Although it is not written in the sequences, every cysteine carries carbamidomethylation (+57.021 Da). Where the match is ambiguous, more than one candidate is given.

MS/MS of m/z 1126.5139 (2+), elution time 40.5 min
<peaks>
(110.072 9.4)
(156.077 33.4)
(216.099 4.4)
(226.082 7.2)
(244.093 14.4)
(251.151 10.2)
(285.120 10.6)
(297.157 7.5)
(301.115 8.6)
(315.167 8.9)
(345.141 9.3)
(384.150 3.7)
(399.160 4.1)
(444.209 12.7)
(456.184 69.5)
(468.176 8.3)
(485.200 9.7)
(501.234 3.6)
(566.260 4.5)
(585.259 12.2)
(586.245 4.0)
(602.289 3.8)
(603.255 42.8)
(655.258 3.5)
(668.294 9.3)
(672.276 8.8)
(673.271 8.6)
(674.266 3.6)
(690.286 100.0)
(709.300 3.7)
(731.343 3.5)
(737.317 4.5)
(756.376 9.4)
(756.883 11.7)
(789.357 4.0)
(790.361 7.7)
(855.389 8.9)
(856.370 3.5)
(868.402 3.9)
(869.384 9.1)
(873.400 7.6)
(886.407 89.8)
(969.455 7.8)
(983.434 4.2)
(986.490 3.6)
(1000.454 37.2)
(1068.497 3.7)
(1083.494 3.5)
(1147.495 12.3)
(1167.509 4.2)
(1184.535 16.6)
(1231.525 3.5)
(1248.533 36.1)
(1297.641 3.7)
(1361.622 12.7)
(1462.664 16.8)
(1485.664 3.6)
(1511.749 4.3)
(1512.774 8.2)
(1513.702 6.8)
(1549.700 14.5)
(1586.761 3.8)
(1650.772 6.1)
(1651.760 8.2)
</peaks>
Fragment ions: 110.072 is imm H, 156.077 is y1, 216.099 is int TN, 226.082 is int NE-18, 244.093 is int NE, 285.120 is y2, 297.157 is b3-18, 301.115 is int NEG, 315.167 is b3, 345.141 is int TNE, 399.160 is y3, 444.209 is b4, 456.184 is y4, 501.234 is b5, 585.259 is b6-17, 602.289 is b6, 603.255 is y5, 672.276 is y6-18, 673.271 is y6-17, 690.286 is y6, 789.357 is y7, 790.361 is b8, 868.402 is y8-18, 869.384 is y8-17, 873.400 is b9-18, 886.407 is y8, 983.434 is y9-17, 986.490 is b10-18, 1000.454 is y9, 1083.494 is y10-64, 1147.495 is y10, 1184.535 is y11-64, 1231.525 is y11-17, 1248.533 is y11, 1361.622 is y12, 1462.664 is y13, 1549.700 is y14, 1650.772 is y15
Putative IDs:
1) VTNEGTTSTLTM(ox)NPVSFGNEH (confidence 99%)
Calculated mass: 2251.0063 Da | Bonds covered: 18 of 20 | Observed mass: 2251.013 Da | Residues the ladder does not order: V1-N3

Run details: The sample was taken from Homo sapiens. Fragmentation used: HCD.